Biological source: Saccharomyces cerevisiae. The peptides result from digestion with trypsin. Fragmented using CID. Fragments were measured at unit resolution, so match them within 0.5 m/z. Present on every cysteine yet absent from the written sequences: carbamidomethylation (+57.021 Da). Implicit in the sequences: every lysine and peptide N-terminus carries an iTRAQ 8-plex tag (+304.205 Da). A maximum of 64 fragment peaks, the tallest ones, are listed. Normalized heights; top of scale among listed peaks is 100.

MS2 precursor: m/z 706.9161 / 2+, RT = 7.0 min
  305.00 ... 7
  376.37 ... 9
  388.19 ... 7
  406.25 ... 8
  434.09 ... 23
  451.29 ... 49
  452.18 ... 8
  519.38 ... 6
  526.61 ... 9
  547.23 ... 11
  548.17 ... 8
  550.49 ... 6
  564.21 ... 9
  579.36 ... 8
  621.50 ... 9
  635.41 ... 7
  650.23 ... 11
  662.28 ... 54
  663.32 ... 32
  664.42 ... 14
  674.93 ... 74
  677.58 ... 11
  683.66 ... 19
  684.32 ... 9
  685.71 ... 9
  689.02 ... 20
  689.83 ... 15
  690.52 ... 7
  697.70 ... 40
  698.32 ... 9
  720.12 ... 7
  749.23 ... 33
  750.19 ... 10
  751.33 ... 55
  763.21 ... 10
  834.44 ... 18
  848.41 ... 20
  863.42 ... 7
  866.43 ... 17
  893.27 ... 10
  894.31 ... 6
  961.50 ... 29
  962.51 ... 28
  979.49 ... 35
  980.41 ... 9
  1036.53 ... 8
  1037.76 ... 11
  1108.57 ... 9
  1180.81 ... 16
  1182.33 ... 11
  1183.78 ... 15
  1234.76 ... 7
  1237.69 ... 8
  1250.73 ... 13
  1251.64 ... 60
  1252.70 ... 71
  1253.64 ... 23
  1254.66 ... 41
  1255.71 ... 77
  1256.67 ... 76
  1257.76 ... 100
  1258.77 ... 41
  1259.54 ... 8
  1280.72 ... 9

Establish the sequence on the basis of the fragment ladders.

The precursor m/z of 706.9161 at charge 2+ translates to a neutral mass of 1411.818 Da.

y ladder, starting at 19.018 for water plus a proton, read from the C-terminus:
y1 451.29: +432.27 = K(+304.21)
y2 579.36: +128.07 = Q
y3 650.23: +70.87 = A
y4 751.33: +101.10 = T
y5 866.43: +115.10 = D
y6 979.49: +113.06 = L/I
Going from the last y ion to the whole peptide (MH+): 433.33 = E with the terminal +304.21

b ladder as read from the N-terminus, with a proton (1.007) as the base:
b1 434.09: +433.08 = E with the terminal +304.21
b2 547.23: +113.14 = L/I
b3 662.28: +115.05 = D
b4 763.21: +100.93 = T
b5 834.44: +71.23 = A
The whole peptide (MH+ - H2O) lies 560.37 above the last b ion, matching a mass that would fit K(+304.21) + Q

So the match is ELDTAQK, and its mass works out to 1411.813 Da. Note that the steps do not separate L from I.

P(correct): 0.99
Annotated peaks:
376.37	y4^2+
406.25	a1
434.09	b1
451.29	y1
452.18	y1 13C
519.38	a2
547.23	b2
579.36	y2
650.23	y3
662.28	b3
697.70	p-H2O^2+
751.33	y4
763.21	b4
834.44	b5
848.41	y5-H2O
866.43	y5
961.50	y6-H2O
979.49	y6
980.41	y6 13C